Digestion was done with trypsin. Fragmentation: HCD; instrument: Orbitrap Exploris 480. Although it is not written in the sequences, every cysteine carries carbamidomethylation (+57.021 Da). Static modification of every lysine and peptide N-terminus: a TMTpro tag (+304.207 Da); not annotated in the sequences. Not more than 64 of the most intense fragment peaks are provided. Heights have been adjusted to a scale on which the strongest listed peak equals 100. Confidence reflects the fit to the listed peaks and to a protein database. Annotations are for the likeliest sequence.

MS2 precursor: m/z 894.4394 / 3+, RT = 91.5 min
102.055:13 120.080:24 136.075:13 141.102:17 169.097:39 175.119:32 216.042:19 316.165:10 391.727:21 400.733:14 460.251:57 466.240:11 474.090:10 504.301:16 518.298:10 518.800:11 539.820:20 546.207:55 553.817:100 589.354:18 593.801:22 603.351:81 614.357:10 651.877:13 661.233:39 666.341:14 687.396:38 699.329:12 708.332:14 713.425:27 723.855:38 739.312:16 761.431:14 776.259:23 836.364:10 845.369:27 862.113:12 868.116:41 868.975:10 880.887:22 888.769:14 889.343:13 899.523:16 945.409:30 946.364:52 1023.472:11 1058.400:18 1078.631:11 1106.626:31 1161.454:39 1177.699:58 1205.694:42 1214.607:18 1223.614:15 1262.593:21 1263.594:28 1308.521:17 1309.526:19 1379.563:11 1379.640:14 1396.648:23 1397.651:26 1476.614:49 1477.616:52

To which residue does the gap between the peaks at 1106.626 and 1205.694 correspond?
The difference is 99.068, which corresponds to valine (V), residue mass 99.068.

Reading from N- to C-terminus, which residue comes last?
Arginine, i.e. R.

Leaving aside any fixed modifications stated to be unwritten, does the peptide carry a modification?
Yes, it carries phosphorylation on Y18.

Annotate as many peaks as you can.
{"y1 +R": 175.12, "y4 +Y(+79.97)GA": 546.21, "y5 +D": 661.23, "y6 +D": 776.26, "y7 +L": 889.34, "y8 +G": 946.36, "y10 +SQ": 1161.45, "y11 +F": 1308.52, "y12 +A": 1379.56, "y13 +P": 1476.61, "b6²⁺": 518.30, "b7 +A": 1106.63, "b7²⁺": 553.82, "b8 +V": 1205.69, "b8²⁺": 603.35, "b9²⁺ +P": 651.88, "b10²⁺ +A": 687.40, "b5-NH3²⁺": 460.25, "a7": 1078.63, "a8": 1177.70, "p-NH3³⁺": 888.77, "int PA-CO": 141.10, "int PA": 169.10, "int PAF": 316.17, "int DDY(+79.97)": 474.09, "imm. F": 120.08, "imm. Y": 136.08, "imm. Y(ph)": 216.04, "b6²⁺ 13C": 518.80, "y11 13C": 1309.53, "y13 13C": 1477.62}

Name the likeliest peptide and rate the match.
QRPYSVAVPAFSQGLDDY(+79.97)GAR
Confidence in the match: 0.99
Other possibilities: none

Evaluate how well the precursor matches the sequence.
The m/z calculates to 894.4397, so the error is -0.3 ppm.

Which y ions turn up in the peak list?
y1, y4, y5, y6, y7, y8, y10, y11, y12 and y13.

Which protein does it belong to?
BAR/IMD domain-containing adapter protein 2 (BAIAP2, Q9UQB8), residues 488 to 508.